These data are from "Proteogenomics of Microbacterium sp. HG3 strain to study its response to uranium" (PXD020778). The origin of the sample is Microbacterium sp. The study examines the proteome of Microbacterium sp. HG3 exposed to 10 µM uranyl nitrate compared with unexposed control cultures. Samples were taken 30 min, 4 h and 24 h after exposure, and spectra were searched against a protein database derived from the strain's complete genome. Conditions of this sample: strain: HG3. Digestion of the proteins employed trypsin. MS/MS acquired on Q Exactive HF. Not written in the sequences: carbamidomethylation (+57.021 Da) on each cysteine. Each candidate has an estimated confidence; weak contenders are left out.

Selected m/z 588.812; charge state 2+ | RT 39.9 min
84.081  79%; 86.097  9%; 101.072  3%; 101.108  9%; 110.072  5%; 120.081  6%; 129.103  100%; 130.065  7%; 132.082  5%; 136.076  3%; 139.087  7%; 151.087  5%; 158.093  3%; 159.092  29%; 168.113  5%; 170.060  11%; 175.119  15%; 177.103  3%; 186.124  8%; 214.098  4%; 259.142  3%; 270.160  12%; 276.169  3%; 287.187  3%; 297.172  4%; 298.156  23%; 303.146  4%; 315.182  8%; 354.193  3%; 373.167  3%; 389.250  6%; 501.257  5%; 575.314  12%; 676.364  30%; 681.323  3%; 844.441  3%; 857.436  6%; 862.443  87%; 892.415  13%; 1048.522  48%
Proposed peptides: {"KWWTGEITR": 0.99}
Elemental formula: C55H81N15O14; Calculated monoisotopic mass: 1175.6087 Da; Explained intensity: 64%; Bond coverage: 7 of 8; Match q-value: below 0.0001; Protein match: Aspartyl/glutamyl-tRNA(Asn/Gln) amidotransferase subunit B (gatB, A0A2T7WN55); Observed mass: 1175.609 Da; Order not fixed by the main ion series: G5-E6
Explained peaks:
m/z 84.081: immonium K-NH3
m/z 86.097: immonium L/I
m/z 101.108: a1
m/z 158.093: y1-NH3
m/z 159.092: immonium W
m/z 175.119: y1
m/z 259.142: y2-NH3
m/z 276.169: y2
m/z 287.187: a2
m/z 297.172: b2-H2O
m/z 298.156: b2-NH3
m/z 315.182: b2
m/z 373.167: int WW
m/z 389.250: y3
m/z 501.257: b3
m/z 575.314: y5
m/z 676.364: y6
m/z 862.443: y7
m/z 1048.522: y8